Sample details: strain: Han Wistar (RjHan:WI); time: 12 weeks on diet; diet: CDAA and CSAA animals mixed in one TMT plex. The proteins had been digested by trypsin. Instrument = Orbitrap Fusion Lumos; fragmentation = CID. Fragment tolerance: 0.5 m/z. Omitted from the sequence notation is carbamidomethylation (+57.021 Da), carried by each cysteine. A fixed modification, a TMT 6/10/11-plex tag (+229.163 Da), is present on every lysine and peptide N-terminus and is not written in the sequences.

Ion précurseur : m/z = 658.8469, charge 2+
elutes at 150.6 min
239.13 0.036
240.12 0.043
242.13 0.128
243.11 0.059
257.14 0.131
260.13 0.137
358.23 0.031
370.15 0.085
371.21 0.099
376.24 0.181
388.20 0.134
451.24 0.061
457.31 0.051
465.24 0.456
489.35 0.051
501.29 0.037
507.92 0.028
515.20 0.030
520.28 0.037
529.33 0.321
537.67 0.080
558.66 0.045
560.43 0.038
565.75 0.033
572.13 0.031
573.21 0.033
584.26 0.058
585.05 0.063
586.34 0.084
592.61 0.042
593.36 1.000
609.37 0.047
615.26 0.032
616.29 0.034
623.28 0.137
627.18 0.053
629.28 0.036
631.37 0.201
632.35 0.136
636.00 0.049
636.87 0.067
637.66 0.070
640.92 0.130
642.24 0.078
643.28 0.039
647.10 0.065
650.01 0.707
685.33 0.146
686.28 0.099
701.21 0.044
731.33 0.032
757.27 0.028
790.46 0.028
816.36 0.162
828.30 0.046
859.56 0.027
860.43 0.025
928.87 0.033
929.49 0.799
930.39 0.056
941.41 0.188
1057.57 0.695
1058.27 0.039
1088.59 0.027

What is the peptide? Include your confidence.
QVEDDIQQL, probability 99%

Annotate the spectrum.
929.49: b6, 650.01: parent-18^2, 1057.57: b7, 941.41: y8-18, 816.36: b5, 260.13: y2, 388.20: y3, 242.13: y2-18, 371.21: y3-17, 370.15: y3-18, 586.34: b3, 930.39: b6+i, 457.31: b2, 501.29: y4, 616.29: y5, 731.33: y6, 358.23: b1

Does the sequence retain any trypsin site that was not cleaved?
Zero.